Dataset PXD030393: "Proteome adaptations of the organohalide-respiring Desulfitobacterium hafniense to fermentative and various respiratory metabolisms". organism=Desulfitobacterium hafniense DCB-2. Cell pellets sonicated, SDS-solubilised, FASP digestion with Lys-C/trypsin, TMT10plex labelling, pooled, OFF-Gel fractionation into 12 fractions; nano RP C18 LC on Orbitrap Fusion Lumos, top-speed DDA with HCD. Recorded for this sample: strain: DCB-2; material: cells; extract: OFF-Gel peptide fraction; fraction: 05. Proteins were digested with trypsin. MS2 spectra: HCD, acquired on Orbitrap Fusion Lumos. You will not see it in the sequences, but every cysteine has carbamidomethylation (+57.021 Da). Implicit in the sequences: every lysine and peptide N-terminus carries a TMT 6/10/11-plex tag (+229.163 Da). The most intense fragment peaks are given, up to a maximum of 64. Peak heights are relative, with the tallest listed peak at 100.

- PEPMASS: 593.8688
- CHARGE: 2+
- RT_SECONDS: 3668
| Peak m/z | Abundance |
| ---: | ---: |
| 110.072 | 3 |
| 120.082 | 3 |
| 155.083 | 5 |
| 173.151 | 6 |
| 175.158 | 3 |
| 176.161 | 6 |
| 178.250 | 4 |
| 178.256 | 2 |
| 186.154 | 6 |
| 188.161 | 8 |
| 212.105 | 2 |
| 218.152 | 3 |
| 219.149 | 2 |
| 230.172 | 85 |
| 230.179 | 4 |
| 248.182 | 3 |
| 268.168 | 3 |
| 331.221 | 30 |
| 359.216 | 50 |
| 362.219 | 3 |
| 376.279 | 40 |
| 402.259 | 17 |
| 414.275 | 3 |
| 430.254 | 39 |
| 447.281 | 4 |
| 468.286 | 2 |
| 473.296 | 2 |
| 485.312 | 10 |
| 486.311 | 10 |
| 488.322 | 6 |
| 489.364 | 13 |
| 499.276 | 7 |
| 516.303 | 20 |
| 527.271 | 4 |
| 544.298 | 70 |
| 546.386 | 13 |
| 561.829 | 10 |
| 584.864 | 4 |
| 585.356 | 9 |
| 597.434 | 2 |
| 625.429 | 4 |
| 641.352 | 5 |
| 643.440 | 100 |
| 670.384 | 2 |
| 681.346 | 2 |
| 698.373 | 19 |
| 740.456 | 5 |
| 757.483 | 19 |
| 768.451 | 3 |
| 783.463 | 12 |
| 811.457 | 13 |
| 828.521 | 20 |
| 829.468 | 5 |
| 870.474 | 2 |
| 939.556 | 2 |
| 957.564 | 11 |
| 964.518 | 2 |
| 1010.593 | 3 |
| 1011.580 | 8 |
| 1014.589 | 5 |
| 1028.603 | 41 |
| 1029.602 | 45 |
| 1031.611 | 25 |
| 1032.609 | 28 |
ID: EANPGLK
Confidence in the match: 0.99
Modifications: only the fixed ones
Chemical formula: C47[13C]8H93N11[15N]2O15
Mass error: +9.0 ppm
Bond coverage: 6 of 6
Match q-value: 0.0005
Species: Desulfitobacterium hafniense
Observed mass: 1185.723 Da
Residues the ladder does not order: none
What each peak is:
y4 643.440
intact tag 230.172
b3 544.298
b1 359.216
y1 376.279
b2 430.254
a1 331.221
a3 516.303
y6 828.521
b5 698.373
y5 757.483
a2 402.259
y3 546.386
b6 811.457
y2 489.364
a6 783.463
p-NH3²⁺ 585.356
b4 641.352
y5-NH3 740.456
internal-PG 155.083
b3-NH3 527.271
y4-H2O 625.429
p-H2O²⁺ 584.864
internal-PGL 268.168
b5-NH3 681.346
internal-NP 212.105